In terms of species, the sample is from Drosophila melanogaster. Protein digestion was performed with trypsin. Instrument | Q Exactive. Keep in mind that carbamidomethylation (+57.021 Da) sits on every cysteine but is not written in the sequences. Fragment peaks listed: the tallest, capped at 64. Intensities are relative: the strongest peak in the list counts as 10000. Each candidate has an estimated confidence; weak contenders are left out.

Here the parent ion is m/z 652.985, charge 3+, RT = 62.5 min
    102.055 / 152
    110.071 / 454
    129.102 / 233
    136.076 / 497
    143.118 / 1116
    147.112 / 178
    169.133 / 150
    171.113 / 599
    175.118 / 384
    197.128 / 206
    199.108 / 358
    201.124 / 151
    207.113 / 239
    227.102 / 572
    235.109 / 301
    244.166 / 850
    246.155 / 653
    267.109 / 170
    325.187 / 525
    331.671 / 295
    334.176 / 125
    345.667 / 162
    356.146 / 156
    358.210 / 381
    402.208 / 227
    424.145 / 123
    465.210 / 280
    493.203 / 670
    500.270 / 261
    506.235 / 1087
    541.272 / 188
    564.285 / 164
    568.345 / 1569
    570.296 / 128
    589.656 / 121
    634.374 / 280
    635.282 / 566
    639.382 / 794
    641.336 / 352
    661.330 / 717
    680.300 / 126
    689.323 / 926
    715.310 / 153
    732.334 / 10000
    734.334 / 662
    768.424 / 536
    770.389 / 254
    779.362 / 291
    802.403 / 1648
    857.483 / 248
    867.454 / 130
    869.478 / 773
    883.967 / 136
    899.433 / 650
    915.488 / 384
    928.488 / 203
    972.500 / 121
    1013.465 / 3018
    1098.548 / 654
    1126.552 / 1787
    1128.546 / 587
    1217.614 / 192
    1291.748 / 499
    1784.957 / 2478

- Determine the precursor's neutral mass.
  1955.933 Da, found by subtracting 1.00728 from the m/z and multiplying the difference by 3.

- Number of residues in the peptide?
  It contains 17 residues.

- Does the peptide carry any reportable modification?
  Modifications to report: none.

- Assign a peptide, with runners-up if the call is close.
  - AYVVHAEENLVPEMEAR - 0.99

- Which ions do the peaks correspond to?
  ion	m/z
y1	175.118
y2	246.155
y4	506.235
y5	635.282
y6	732.334
b2	235.109
b3	334.176
b5	570.296
b6	641.336
b7	770.389
b8	899.433
b9	1013.465
b10	1126.552
y6-NH3	715.310
a2	207.113
VP-CO internal	169.133
VP internal	197.128
PE-CO internal	199.108
PE internal	227.102
immonium E	102.055
immonium H	110.071
immonium Y	136.076
Looks chimeric with: VAPEEHPVLLTEAPLNPK [z=3] - y1 147.112, b2 171.113, y2 244.166, y3 358.210, y5 568.345, y6 639.382, y7 768.424, y8 869.478